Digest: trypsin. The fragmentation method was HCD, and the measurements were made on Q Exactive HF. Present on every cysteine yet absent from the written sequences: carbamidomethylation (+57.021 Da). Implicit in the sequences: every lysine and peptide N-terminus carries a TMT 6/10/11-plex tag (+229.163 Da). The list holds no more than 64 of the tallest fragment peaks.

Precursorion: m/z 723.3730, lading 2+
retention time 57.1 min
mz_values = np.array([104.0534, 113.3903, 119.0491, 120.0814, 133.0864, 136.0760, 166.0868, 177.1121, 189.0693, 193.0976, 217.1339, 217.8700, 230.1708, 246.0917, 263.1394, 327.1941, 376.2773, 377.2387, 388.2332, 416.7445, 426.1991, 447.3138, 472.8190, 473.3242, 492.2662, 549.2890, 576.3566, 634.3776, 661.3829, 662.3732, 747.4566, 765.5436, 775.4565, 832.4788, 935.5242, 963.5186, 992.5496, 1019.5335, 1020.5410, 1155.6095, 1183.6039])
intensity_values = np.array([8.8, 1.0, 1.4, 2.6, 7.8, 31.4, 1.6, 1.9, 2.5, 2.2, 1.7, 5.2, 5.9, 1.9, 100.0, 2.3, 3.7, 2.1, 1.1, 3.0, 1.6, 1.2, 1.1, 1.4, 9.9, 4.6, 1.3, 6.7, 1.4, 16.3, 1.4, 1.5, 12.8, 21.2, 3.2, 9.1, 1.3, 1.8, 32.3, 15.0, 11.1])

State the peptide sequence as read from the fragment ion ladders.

Precursor m/z = 723.3730, charge = 2+, neutral mass = 1444.731 Da.

y series, C-terminal residue first, counted from water plus a proton (19.018):
y1 166.0868: +147.0690 = F
y2 263.1394: +97.0526 = P
y3 426.1991: +163.0597 = Y
Delta (MH+ - last y): 1019.54 = residues not identified by this step

In the b series, reading runs from the N-terminus and begins at a proton (1.007):
b1 377.2387: +376.2314 = F with the terminal +229.16
b2 492.2662: +115.0275 = D
b3 549.2890: +57.0228 = G
b4 662.3732: +113.0842 = L/I
b5 775.4565: +113.0833 = L/I
b6 832.4788: +57.0223 = G
b7 963.5186: +131.0398 = M
b8 1020.5410: +57.0224 = G
b9 1183.6039: +163.0629 = Y
Remainder from the last b ion to MH+ minus water: 244.12 = maybe F + P, or L/I + M; order not shown

The matching peptide is FDGILGMGYPF; 1444.726 Da is its calculated mass. Telling L from I takes more than these masses.

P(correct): 99%
Peaks accounted for:
ion	m/z
Imm-M	104.0534
Imm-F	120.0814
Imm-Y	136.0760
y1	166.0868
internal GM	189.0693
whole tag	230.1708
internal GMG	246.0917
y2	263.1394
b1	377.2387
y3	426.1991
b2	492.2662
b3	549.2890
a4	634.3776
b4	662.3732
a5	747.4566
b5	775.4565
b6	832.4788
a7	935.5242
b7	963.5186
a8	992.5496
b8	1020.5410
a9	1155.6095
b9	1183.6039